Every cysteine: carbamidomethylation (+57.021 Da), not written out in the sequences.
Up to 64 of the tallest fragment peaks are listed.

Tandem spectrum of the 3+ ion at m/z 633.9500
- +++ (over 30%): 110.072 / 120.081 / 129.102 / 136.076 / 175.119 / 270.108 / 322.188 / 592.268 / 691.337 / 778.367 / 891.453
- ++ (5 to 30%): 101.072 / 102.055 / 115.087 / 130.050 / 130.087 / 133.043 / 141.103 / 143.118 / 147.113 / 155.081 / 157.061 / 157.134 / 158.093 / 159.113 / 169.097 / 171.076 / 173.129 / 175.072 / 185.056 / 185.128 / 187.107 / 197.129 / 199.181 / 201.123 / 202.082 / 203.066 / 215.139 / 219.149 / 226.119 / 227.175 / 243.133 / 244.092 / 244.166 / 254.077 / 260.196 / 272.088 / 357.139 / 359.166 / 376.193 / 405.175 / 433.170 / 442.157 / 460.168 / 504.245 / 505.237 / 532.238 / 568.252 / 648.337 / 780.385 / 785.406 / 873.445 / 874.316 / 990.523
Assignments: 175.119 (y1 +R) | 376.193 (y3 +NS) | 505.237 (y4 +E) | 592.268 (y5 +S) | 691.337 (y6 +V) | 778.367 (y7 +S) | 891.453 (y8 +L) | 990.523 (y9 +V) | 130.050 (b1 +(ac)-S) | 158.093 (y1-NH3) | 359.166 (y3-NH3) | 873.445 (y8-H2O) | 102.055 (a1) | 270.108 (internal PGD) | 433.170 (internal PGDY) | 532.238 (internal PGDYV) | 133.043 (imm. C(cam)) | 136.076 (imm. Y)
Rank 1: (ac)-SSTCPGDYVLSVSENSR (almost certain, 99%)
Modifications: acetylation on the N-terminus | Bonds covered: 9 of 16 | Protein match: Crk-like protein (CRKL, P46109) | Species: Homo sapiens | Precursor neutral mass: 1898.828 Da | Order taken from the database: S2-Y8, N15-S16

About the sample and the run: Species of origin: Homo sapiens. Recorded for this sample: strain: ZR-75-1; material: cultured breast cancer cells; health: breast carcinoma cell line; method: label-free LC-MS/MS, Q Exactive. Acquired with HCD fragmentation.